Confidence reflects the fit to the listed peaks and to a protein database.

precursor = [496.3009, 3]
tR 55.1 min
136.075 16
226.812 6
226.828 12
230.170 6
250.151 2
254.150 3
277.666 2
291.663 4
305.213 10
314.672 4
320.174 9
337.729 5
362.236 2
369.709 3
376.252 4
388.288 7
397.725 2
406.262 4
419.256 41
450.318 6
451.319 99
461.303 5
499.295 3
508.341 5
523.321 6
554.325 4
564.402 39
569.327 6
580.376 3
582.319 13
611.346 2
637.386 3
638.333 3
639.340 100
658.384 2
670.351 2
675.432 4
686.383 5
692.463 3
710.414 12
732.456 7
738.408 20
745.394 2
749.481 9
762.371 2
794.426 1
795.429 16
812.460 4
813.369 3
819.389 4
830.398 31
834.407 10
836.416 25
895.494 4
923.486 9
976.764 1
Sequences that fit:
1. [TMTpro]-NYGVGQIK[TMTpro], 0.99
PTMs: a TMTpro tag on the N-terminus and a TMTpro tag on K8 | Theoretical neutral mass: 1485.8801 Da | Share of listed intensity explained: 66% | Protein: Uracil phosphoribosyltransferase (upp, Q6MMU2) | Location: 150-157 | Neutral mass: 1485.881 Da
Labelled peaks: 136.075 immonium Y; 305.213 intact tag; 419.256 b(1); 451.319 y(1); 554.325 a(2); 564.402 y(2); 582.319 b(2); 611.346 a(3); 639.340 b(3); 675.432 y(3)-NH3; 692.463 y(3); 710.414 a(4); 732.456 y(4)-NH3; 738.408 b(4); 749.481 y(4); 795.429 b(5); 895.494 a(6); 923.486 b(6)

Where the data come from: The sample was sourced from Bdellovibrio bacteriovorus HD100. Enzymatic digestion was performed using trypsin. Spectra were acquired on Orbitrap Fusion Lumos.